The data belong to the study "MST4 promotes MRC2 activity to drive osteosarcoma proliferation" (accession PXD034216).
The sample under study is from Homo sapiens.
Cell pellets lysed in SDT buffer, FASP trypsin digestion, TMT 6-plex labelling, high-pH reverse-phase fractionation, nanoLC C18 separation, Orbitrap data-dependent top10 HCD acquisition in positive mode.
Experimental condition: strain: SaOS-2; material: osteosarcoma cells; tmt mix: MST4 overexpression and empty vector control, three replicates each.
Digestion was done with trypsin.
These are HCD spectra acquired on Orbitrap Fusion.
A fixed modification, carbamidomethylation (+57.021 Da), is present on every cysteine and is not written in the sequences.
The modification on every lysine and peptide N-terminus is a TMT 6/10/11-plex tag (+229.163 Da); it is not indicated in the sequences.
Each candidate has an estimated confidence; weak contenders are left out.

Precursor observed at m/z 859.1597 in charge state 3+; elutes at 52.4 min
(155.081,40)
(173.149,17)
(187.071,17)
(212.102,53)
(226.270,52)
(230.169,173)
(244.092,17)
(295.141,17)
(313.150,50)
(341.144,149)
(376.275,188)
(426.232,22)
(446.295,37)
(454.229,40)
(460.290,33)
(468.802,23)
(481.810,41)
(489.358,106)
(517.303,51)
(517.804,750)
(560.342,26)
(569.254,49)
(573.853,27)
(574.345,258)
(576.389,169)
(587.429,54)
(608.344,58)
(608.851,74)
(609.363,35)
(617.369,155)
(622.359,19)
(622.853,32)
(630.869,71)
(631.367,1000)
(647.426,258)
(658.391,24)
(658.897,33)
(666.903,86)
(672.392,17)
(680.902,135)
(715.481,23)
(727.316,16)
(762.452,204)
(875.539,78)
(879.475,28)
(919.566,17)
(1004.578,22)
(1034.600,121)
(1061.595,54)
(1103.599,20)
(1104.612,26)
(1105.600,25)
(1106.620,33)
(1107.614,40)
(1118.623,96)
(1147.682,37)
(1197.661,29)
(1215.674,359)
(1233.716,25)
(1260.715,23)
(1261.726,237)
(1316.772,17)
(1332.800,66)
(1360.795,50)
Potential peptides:
1. KQGFDLNVPGGEIDASLK (confidence 99%)
Mods: only the fixed ones
Formula: C107[13C]12H194N25[15N]3O34
Calculated monoisotopic mass: 2574.4626 Da
Precursor error: -2.1 ppm
Matched intensity: 83%
Bond coverage: 16 of 17
Protein match: Neuroblast differentiation-associated protein AHNAK (AHNAK, Q09666)
Residues: 5039-5056
Species: Homo sapiens
Residues the ladder does not order: G3-F4
Ion assignments:
mz,ion
155.081,int. PG
187.071,int. GE
212.102,int. PGG
230.169,whole tag
244.092,int. GGE
341.144,int. PGGE
376.275,y1
454.229,int. PGGEI
460.290,b4(2+)
489.358,y2
517.804,b5(2+)
569.254,int. PGGEID
574.345,b6(2+)
576.389,y3
587.429,b1
608.344,y10(2+)
608.851,y10(2+) M+1
622.359,b7-H2O(2+)
622.853,b7-NH3(2+)
631.367,b7(2+)
647.426,y4
672.392,b8-NH3(2+)
680.902,b8(2+)
715.481,b2
762.452,y5
875.539,y6
919.566,b4
1004.578,y7
1034.600,b5
1061.595,y8
1118.623,y9
1147.682,b6
1197.661,y10-H2O
1215.674,y10
1261.726,b7
1332.800,a8
1360.795,b8